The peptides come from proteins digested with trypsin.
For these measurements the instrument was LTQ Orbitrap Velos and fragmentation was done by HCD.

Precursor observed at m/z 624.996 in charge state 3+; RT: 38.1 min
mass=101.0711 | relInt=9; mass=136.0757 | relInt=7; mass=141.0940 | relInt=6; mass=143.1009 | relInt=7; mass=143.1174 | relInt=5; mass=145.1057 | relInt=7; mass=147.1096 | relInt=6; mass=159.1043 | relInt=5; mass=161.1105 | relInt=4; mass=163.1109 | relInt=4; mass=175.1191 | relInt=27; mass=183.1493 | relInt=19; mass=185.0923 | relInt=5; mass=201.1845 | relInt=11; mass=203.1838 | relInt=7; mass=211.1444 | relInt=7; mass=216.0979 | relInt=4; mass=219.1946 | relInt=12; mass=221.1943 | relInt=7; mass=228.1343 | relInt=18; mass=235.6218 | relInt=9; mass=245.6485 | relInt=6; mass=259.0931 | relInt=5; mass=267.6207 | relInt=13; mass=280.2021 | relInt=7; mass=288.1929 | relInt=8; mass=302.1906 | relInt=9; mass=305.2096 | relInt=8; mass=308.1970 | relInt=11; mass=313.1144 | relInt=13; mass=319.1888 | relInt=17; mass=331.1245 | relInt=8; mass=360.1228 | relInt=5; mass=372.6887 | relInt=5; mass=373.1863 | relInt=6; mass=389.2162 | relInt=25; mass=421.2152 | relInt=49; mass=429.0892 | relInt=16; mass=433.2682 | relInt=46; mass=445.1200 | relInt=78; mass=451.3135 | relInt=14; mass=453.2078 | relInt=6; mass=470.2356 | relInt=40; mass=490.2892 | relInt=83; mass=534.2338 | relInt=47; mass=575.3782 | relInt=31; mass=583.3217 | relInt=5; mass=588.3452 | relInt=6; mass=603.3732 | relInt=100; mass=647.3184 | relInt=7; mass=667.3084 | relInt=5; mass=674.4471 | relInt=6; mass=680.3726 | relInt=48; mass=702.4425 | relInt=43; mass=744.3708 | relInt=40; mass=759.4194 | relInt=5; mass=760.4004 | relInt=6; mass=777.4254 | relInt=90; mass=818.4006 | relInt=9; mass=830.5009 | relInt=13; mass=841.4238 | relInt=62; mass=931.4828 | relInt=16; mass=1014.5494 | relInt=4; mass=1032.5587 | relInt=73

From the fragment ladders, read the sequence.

The precursor at m/z 624.996 with charge 3+ has a neutral mass of 1871.966 Da.

Starting from water plus a proton (19.018), the y series reads from the C-terminus:
y1 175.1191: +156.1013 = R
y? 534.2338: +359.1147 = an unread stretch
y? 647.3184: +113.0846 = L/I
y? 744.3708: +97.0524 = P
y? 841.4238: +97.0530 = P
The gap from the last y ion to the whole peptide (MH+) is 1031.55, which corresponds to an unread stretch

b series, read from the N-terminus, beginning at a proton (1.007):
b1 433.2682: +432.2609 = Q with the terminal +304.21
b2 490.2892: +57.0210 = G
b3 603.3732: +113.0840 = L/I
b4 702.4425: +99.0693 = V
b5 830.5009: +128.0584 = Q
b7 1032.5587: +202.0578 = a gap consistent with A + M, or D + S

Putting the steps together: (itraq8)-QGLVQ(202.0578 Da)PPL(359.1147 Da)R. This is not a full sequence. Each L may be isoleucine.

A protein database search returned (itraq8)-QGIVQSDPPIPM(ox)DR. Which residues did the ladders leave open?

202.0578 = SD (calculated 202.059)
359.1147 = PM(ox)D (calculated 359.115)
Whole peptide: calculated 1871.972 Da, measured 1871.966.

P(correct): 99%
Peaks accounted for:
101.0711 → imm. Q
175.1191 → y_1+
183.1493 → int PI-CO
211.1444 → int PI
216.0979 → int QS
228.1343 → int VQ
235.6218 → y_4-CH4SO++
267.6207 → y_4++
305.2096 → cleaved tag
308.1970 → int PPI
313.1144 → int QSD-H2O
331.1245 → int QSD
360.1228 → int PM(ox)D
372.6887 → y_6++
373.1863 → y_3-CH4SO+
389.2162 → y_7-CH4SO++
421.2152 → y_7++
433.2682 → b_1+
470.2356 → y_4-CH4SO+
490.2892 → b_2+
534.2338 → y_4+
575.3782 → a_3+
583.3217 → y_5-CH4SO+
603.3732 → b_3+
647.3184 → y_5+
667.3084 → int PPIPM(ox)D
674.4471 → a_4+
680.3726 → y_6-CH4SO+
702.4425 → b_4+
744.3708 → y_6+
777.4254 → y_7-CH4SO+
830.5009 → b_5+
841.4238 → y_7+
1014.5494 → b_7-H2O+
1032.5587 → b_7+